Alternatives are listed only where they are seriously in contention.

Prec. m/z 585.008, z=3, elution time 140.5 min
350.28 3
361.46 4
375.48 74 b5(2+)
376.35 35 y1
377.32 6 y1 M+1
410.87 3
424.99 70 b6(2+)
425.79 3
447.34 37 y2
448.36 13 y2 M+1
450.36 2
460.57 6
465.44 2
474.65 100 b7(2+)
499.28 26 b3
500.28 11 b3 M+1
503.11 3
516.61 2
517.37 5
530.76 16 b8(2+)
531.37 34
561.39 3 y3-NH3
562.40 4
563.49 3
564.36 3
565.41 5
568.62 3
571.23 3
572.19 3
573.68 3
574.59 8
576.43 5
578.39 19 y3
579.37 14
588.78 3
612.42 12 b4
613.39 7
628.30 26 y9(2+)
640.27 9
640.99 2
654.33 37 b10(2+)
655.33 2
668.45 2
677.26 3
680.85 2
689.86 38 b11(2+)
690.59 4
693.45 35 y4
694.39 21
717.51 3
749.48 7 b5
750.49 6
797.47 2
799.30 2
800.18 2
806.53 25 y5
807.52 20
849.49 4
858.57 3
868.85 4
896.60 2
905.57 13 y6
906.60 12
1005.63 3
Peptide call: (tmt)-PGDLHVVLDMAK(tmt) [99%]
Modifications: a TMT 6/10/11-plex tag on the N-terminus and a TMT 6/10/11-plex tag on K12
Formula: C73[13C]8H135N17[15N]2O21S
Calculated monoisotopic mass: 1752.0010 Da
Bond coverage: 9 of 11
Neutral mass: 1752.002 Da
Order not shown by the fragments: P1-D3

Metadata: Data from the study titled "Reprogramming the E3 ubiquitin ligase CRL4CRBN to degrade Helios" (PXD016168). The sample analysed here came from Homo sapiens. Sample details: run type: fraction series; strain: Jurkat; material: cells; health: T-cell acute lymphoblastic leukemia cell line; time: 4 hours; tmt channels: vehicle (DMSO) x3, ALV1 1 µM, ALV2 1 µM; fraction: 21. Cleaved with trypsin. Instrument: Orbitrap Fusion Lumos, CID. Expect fragment mass errors of up to 0.5 m/z.